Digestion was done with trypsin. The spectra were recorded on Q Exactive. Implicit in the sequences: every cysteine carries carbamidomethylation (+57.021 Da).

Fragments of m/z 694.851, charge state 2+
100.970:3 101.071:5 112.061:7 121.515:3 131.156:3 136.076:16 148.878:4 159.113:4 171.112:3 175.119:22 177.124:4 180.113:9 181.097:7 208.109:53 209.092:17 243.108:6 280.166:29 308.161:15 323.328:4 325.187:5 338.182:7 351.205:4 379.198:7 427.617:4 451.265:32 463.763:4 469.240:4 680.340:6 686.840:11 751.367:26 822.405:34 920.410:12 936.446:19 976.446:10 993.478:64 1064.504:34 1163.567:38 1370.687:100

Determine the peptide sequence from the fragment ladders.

With m/z 694.851 and charge 2+, the precursor has a neutral mass of 1387.687 Da.

In the y series, reading runs from the C-terminus and begins at water plus a proton (19.018):
y1 175.119: +156.101 = R
y2 338.182: +163.063 = Y
y3 451.265: +113.083 = L/I
y5 680.340: +229.075 = perhaps D + N (order unknown)
y6 751.367: +71.027 = A
y7 822.405: +71.038 = A
y8 936.446: +114.041 = N
y9 993.478: +57.032 = G
y10 1064.504: +71.026 = A
y11 1163.567: +99.063 = V
The last y ion falls 225.13 short of MH+, which corresponds to perhaps P + Q (order unknown)

Sequence with mass gaps: {225.13}VAGNAA{229.075}LYR. Read L as L or I.

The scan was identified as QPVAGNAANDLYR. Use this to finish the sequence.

225.13 = QP (calculated 225.111)
229.075 = ND (calculated 229.070)
Total: 1387.684 Da calculated, 1387.687 Da from the precursor.

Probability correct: 99%
Annotation:
993.478: y9
208.109: b2-H2O
1163.567: y11
1064.504: y10
822.405: y7
451.265: y3
751.367: y6
175.119: y1
936.446: y8
209.092: b2-NH3
136.076: imm Y
308.161: b3-NH3
920.410: b10-H2O
976.446: y9-NH3
379.198: b4-NH3
338.182: y2
243.108: int AGN
680.340: y5
325.187: b3
101.071: a1
171.112: int VA